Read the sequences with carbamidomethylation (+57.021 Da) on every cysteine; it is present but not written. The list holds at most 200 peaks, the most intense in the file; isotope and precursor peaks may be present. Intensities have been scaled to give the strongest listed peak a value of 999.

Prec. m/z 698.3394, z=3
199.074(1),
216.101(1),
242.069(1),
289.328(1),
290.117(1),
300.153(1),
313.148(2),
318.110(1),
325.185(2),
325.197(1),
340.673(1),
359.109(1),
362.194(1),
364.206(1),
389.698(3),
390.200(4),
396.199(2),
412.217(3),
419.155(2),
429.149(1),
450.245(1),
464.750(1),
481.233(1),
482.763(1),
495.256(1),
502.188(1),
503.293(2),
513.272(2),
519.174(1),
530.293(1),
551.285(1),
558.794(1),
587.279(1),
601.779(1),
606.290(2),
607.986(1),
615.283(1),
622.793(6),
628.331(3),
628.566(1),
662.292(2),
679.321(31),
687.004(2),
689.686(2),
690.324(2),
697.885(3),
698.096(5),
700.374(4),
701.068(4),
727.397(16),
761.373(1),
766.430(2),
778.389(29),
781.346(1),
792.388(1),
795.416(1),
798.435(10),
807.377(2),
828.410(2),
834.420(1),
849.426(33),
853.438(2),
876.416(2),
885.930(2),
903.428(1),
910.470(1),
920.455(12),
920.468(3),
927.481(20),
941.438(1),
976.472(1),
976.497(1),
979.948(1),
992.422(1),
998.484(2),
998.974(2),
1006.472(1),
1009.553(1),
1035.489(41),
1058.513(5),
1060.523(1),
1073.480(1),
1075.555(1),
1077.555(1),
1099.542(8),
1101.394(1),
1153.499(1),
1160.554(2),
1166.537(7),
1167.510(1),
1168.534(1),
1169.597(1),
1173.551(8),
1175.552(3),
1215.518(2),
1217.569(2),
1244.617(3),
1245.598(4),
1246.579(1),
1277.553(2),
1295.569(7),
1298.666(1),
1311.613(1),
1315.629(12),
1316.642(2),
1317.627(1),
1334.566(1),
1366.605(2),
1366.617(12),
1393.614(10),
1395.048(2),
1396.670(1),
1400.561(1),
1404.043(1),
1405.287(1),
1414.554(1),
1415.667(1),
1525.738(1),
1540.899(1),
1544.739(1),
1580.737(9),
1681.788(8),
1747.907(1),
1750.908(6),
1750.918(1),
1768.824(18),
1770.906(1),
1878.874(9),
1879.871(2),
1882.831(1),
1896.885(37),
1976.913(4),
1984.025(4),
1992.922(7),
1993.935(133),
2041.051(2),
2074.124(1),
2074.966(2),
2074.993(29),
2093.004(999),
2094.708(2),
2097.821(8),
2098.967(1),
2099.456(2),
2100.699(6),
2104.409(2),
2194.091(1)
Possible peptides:
  VPQSTK[hydroxyisobutyryl]AEMDAAVESCKR 0.75
Precursor neutral mass: 2091.996 Da
Assigned peaks: 300.153 (internal-AVE), 318.110 (internal-MDA), 325.185 (b_3), 364.206 (b_6(2+)), 389.698 (y_6(2+)), 412.217 (b_4), 495.256 (b_5-H2O), 513.272 (b_5), 587.279 (b_10(2+)), 622.793 (b_11(2+)), 628.331 (internal-PQSTK[hydroxyisobutyryl]), 662.292 (y_5-NH3), 679.321 (y_5), 727.397 (b_6), 778.389 (y_6), 798.435 (b_7), 807.377 (b_15-NH3(2+)), 849.426 (y_7), 920.468 (y_8), 927.481 (b_8), 1035.489 (y_9), 1058.513 (b_9), 1166.537 (y_10), 1173.551 (b_10), 1277.553 (y_11-H2O), 1295.569 (y_11), 1315.629 (b_12), 1316.642 (b_12 13C), 1366.617 (y_12), 1396.670 (b_13-H2O), 1580.737 (y_13), 1681.788 (y_14), 1768.824 (y_15), 1878.874 (y_16-H2O), 1879.871 (y_16-H2O 13C), 1896.885 (y_16), 1976.913 (y_17-NH3), 1993.935 (y_17), 2093.004 (parent)

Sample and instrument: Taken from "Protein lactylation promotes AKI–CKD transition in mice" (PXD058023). The analysed material came from Mus musculus. Experimental condition: material: kidney. Digestion enzyme: trypsin. Source instrument: timsTOF Pro. Note that fragments of known charge are reported as if singly charged.